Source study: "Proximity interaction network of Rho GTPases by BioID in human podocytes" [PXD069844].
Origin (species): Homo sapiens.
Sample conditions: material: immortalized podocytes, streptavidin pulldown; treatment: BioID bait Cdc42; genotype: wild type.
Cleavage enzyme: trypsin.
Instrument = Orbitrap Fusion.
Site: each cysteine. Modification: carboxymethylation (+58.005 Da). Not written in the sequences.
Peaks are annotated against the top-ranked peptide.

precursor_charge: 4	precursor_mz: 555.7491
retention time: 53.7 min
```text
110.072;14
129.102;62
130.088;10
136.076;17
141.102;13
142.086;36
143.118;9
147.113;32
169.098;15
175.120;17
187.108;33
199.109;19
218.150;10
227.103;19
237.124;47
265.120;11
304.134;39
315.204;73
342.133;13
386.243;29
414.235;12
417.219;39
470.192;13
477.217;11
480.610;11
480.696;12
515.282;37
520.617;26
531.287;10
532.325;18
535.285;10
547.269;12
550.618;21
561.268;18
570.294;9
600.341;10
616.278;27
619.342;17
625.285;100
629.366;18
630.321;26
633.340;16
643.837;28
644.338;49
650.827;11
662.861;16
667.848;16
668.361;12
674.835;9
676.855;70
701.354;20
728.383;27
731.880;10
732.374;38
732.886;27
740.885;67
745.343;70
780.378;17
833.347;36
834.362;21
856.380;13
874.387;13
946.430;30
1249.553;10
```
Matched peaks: 147.113 -> y1; 218.150 -> y2; 315.204 -> y3; 386.243 -> y4; 515.282 -> y5; 630.321 -> y6; 745.343 -> y7; 874.387 -> y8; 304.134 -> b2; 417.219 -> b3; 780.378 -> b6; 1249.553 -> b11; 625.285 -> b11(2+); 129.102 -> y1-H2O; 130.088 -> y1-NH3; 856.380 -> y8-H2O; 477.217 -> y9-H2O(2+); 616.278 -> b11-H2O(2+); 342.133 -> int. PED; 470.192 -> int. PEGGE; 110.072 -> immonium H
Match: [Formyl]-M[Oxidation]KLPEHPEGGEPEDDEAPAK
Probability: 0.85
Mods: formylation on the N-terminus and oxidation on M1; Calculated mass: 2218.9688 Da; Explained intensity: 41%; Protein match: Cell growth-regulating nucleolar protein (LYAR, Q9NX58); Precursor neutral mass: 2218.967 Da; Stretches of unproven order: M1-K2, P4-H6, P7-E11